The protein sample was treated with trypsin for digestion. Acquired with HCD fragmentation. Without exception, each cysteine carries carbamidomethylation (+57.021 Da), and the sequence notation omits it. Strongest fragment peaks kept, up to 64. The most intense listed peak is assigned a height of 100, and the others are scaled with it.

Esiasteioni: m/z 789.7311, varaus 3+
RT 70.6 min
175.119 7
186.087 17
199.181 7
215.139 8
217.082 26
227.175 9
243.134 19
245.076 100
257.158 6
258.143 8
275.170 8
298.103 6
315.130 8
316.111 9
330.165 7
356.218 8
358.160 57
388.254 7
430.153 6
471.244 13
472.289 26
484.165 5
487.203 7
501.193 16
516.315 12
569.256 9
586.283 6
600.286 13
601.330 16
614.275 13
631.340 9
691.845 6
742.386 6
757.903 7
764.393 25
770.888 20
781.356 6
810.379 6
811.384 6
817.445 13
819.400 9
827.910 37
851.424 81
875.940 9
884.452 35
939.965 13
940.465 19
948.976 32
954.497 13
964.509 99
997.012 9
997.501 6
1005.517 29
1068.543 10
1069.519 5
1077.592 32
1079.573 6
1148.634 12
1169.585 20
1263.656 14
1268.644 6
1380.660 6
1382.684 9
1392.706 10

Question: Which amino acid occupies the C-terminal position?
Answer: Lysine, written K.

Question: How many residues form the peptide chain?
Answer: Residue count: 21.

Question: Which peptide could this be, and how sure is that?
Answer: DEILEINGTNVTNHSVDQLQK (99%)

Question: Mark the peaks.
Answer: [(199.181, "IL-CO internal"), (215.139, "EI-CO internal"), (217.082, "a2"), (227.175, "IL internal"), (243.134, "EI internal"), (245.076, "b2"), (257.158, "y2-H2O"), (258.143, "y2-NH3"), (275.170, "y2"), (330.165, "a3"), (356.218, "EIL internal"), (358.160, "b3"), (388.254, "y3"), (471.244, "b4"), (516.315, "y4"), (600.286, "b5"), (631.340, "y5"), (691.845, "y12(2+)"), (742.386, "y13(2+)"), (770.888, "y14(2+)"), (810.379, "b7-NH3"), (811.384, "b7-NH3 13C"), (817.445, "y7"), (819.400, "b15(2+)"), (827.910, "y15(2+)"), (875.940, "y16-NH3(2+)"), (939.965, "y17-H2O(2+)"), (940.465, "y17-NH3(2+)"), (948.976, "y17(2+)"), (954.497, "y8"), (997.012, "y18-NH3(2+)"), (1005.517, "y18(2+)"), (1068.543, "y9"), (1169.585, "y10"), (1268.644, "y11"), (1382.684, "y12")]